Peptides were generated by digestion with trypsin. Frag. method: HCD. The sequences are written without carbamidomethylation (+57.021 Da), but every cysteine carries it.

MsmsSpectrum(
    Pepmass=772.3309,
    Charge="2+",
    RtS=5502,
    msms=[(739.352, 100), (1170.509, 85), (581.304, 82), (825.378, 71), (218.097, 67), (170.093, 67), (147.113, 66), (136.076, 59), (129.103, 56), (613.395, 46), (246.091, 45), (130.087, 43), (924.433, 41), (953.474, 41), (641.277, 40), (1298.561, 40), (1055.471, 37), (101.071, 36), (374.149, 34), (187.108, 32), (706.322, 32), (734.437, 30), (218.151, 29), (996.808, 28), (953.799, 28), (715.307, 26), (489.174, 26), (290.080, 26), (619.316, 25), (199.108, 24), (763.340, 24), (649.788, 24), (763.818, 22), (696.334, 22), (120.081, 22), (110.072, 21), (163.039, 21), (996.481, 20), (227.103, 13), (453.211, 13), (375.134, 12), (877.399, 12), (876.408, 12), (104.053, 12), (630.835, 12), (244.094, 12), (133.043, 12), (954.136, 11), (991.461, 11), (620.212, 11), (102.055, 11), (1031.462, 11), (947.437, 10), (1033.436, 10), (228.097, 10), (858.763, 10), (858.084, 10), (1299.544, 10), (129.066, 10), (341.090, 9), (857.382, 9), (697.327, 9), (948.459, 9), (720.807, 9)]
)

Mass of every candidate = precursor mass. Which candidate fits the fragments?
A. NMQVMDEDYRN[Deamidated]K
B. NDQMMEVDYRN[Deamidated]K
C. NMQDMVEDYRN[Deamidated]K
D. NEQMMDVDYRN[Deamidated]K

C, which is NMQDMVEDYRN[Deamidated]K. Per candidate, the matched b and y ions number 10 for A, 8 for B, 14 for C and 5 for D.

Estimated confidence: 99%
Fragment matches: {"Q immonium": 101.071, "E immonium": 102.055, "M immonium": 104.053, "y1-H2O+": 129.103, "y1-NH3+": 130.087, "Y immonium": 136.076, "y1+": 147.113, "a2+": 218.097, "QD internal": 244.094, "b2+": 246.091, "b3+": 374.149, "MQD internal": 375.134, "b4+": 489.174, "y4+": 581.304, "b5+": 620.212, "y10-NH3++": 641.277, "y10++": 649.788, "y5+": 696.334, "y11++": 715.307, "prec-NH3++": 763.818, "y6+": 825.378, "y7+": 924.433, "y8+": 1055.471, "y9+": 1170.509, "y10+": 1298.561}